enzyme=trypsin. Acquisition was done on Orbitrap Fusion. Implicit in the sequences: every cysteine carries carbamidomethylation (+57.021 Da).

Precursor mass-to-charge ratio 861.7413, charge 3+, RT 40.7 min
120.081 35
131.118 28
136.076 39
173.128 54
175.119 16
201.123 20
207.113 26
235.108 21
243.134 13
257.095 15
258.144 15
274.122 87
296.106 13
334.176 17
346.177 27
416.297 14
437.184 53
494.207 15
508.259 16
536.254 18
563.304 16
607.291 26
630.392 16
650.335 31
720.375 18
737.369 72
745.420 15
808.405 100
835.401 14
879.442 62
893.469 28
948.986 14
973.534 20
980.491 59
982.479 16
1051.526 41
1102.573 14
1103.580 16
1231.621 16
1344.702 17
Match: SLQYEDSTWELEEDIDVDKIR - high
Formula: C112H171N27O43
Matched intensity: 28%
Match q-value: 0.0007
Neutral mass: 2582.202 Da
Residues the ladder does not order: S1-L2, Q3-W9, D14-I15, V17-D18, K19-I20
Marked peaks: 136.076 = imm(Y), 173.128 = a2, 175.119 = y1, 201.123 = b2, 416.297 = y3, 630.392 = y5, 737.369 = y12++, 745.420 = y6, 973.534 = y8, 1102.573 = y9, 1103.580 = y9 isotope, 1231.621 = y10, 1344.702 = y11